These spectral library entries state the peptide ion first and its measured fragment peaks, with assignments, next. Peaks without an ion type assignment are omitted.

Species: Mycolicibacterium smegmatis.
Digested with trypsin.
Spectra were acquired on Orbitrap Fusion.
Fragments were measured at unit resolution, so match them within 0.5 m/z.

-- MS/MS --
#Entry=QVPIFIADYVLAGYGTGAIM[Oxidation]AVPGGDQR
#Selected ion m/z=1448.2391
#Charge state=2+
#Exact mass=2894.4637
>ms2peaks
#1 (175.1 19) "y1"
#2 (200.1 19) "a2"
#3 (210.1 4) "b2-H2O"
#4 (211.1 28) "b2-NH3"
#5 (303.2 50) "y2"
#6 (308.2 7) "b3-NH3"
#7 (325.3 9) "b3"
#8 (421.2 8) "b4-NH3"
#9 (438.3 8) "b4"
#10 (567.4 8) "b5-H2O"
#11 (568.3 12) "b5-NH3"
#12 (585.4 9) "b5"
#13 (612.3 16) "y6-NH3"
#14 (629.3 100) "y6"
#15 (630.3 32) "y6 isotope"
#16 (681.5 8) "b6-NH3"
#17 (698.3 12) "b6"
#18 (728.6 6) "y7"
#19 (799.3 6) "y8"
#20 (1019.6 5) "a9"
#21 (1130.7 7) "y11"
#22 (1345.7 5) "y14"
How sure: 0.99

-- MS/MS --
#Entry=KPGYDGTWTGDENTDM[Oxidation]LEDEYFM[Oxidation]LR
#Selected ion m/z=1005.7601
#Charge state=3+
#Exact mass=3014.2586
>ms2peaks
#1 (136.1 63) "imm(Y)"
#2 (159.1 77) "imm(W)"
#3 (175.1 100) "y1"
#4 (226.2 38) "b2"
#5 (288.3 59) "y2"
#6 (435.2 28) "y3"
#7 (561.3 42) "b5"
#8 (582.3 51) "y4"
#9 (719.3 44) "b7"
#10 (745.3 65) "y5"
#11 (874.5 69) "y6"
#12 (905.5 68) "b8"
#13 (989.4 95) "y7"
#14 (990.5 58) "y7 isotope"
#15 (1118.6 85) "y8"
#16 (1119.5 41) "y8 isotope"
#17 (1178.5 44) "b11"
#18 (1179.5 33) "b11 isotope"
#19 (1307.6 33) "b12"
How sure: 0.99

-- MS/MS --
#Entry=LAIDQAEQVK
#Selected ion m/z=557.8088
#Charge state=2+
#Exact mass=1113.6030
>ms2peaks
#1 (129.2 29) "y1-H2O"
#2 (130.1 36) "y1-NH3"
#3 (147.1 44) "y1"
#4 (157.1 70) "a2"
#5 (185.1 100) "b2"
#6 (228.1 8) "y2-H2O"
#7 (229.1 20) "y2-NH3"
#8 (357.2 29) "y3-NH3"
#9 (374.2 30) "y3"
#10 (574.6 56) "y5"
#11 (702.3 34) "y6"
#12 (817.5 90) "y7"
#13 (818.4 27) "y7 isotope"
#14 (930.4 48) "y8"
#15 (931.6 9) "y8 isotope"
#16 (1001.6 27) "y9"
#17 (1002.5 12) "y9 isotope"
How sure: 0.99

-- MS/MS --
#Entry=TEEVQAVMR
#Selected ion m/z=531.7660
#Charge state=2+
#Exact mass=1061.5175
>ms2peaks
#1 (157.1 8) "y1-H2O"
#2 (158.1 12) "y1-NH3"
#3 (175.1 22) "y1"
#4 (203.2 100) "a2"
#5 (213.2 9) "b2-H2O"
#6 (231.2 68) "b2"
#7 (289.2 6) "y2-NH3"
#8 (306.2 14) "y2"
#9 (342.2 10) "b3-H2O"
#10 (360.1 26) "b3"
#11 (405.2 20) "y3"
#12 (476.3 34) "y4"
#13 (477.2 10) "y4 isotope"
#14 (604.3 74) "y5"
#15 (605.2 17) "y5 isotope"
#16 (703.4 50) "y6"
#17 (704.3 25) "y6 isotope"
#18 (814.4 10) "y7-H2O"
#19 (832.4 98) "y7"
#20 (833.5 25) "y7 isotope"
#21 (943.5 3) "y8-H2O"
How sure: 0.99